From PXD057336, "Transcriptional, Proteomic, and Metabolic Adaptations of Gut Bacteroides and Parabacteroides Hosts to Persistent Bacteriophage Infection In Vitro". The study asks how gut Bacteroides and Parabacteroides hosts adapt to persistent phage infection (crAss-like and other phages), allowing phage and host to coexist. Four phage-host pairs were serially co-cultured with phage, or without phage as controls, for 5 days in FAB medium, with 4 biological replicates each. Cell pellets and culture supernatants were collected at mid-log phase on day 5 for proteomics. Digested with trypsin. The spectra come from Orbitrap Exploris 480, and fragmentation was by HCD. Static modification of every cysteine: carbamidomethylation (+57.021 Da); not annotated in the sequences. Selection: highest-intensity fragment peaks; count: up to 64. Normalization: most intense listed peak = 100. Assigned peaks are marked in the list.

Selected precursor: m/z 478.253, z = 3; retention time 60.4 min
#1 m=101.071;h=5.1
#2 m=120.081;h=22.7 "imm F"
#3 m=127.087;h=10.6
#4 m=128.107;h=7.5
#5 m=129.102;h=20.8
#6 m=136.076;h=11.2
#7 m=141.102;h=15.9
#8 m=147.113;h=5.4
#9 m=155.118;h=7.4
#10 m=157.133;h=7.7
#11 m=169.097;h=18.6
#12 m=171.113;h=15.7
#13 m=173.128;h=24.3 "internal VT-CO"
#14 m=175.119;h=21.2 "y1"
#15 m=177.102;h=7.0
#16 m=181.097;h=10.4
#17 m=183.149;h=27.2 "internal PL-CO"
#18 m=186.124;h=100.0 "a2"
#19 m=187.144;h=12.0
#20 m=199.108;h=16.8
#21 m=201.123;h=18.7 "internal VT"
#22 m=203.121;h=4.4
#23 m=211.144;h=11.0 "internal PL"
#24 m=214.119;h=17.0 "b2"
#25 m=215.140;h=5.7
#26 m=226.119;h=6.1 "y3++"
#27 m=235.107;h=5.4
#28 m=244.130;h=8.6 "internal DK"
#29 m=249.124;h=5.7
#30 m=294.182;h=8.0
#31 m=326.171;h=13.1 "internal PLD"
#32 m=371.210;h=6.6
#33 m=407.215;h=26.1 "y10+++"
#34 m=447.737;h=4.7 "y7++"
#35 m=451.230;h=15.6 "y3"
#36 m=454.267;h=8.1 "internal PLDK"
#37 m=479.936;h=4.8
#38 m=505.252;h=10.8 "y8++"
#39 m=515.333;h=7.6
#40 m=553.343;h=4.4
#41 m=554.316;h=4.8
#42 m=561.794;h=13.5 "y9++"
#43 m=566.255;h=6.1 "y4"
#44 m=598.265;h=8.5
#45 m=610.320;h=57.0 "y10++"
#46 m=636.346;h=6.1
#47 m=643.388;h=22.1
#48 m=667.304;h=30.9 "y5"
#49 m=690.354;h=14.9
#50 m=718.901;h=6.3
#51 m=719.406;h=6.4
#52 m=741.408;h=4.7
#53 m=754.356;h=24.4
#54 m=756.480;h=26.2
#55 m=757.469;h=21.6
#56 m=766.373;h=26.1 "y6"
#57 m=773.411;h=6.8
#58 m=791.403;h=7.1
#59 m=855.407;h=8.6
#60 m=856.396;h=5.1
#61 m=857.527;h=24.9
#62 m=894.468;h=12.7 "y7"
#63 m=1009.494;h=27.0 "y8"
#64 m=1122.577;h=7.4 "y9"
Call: NVPLDKVTDFER
Chance of being right: 99%
Theoretical neutral mass: 1431.7358 Da
Intensity explained: 55%
Cleavages seen: 9 of 11
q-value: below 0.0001
Protein's organism: Bacteroides intestinalis
Neutral mass: 1431.737 Da
Order not shown by the fragments: N1-V2, F10-E11